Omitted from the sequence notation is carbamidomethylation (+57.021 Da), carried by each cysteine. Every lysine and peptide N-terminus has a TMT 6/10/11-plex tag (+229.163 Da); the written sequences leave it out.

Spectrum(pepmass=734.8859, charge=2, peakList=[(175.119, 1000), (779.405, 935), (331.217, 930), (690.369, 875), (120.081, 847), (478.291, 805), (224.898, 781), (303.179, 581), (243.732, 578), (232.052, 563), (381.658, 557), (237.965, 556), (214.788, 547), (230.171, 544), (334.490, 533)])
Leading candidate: TFPDFVTEGAR (99%)
PTMs: only the fixed ones
Error: +0.8 ppm
Intensity explained: 61%
Bonds covered: 5 of 10
Taxon: Homo sapiens
Measured neutral mass: 1467.757 Da
Order not fixed by the main ion series: P3-D4, F5-E8, G9-A10
Interpreted peaks: 120.08 = imm(F) | 175.12 = y1 | 230.17 = whole tag | 303.18 = y3 | 331.22 = b1 | 478.29 = b2 | 690.37 = b4 | 779.41 = y7

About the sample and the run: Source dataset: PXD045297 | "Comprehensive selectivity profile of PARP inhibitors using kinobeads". Sample species: Homo sapiens. Experimental condition: material: lysate mix of HEK293, K-562, HepG2 cells and placenta; method: kinobeads pull-down, TMT labelled. Proteins were subjected to digestion with trypsin.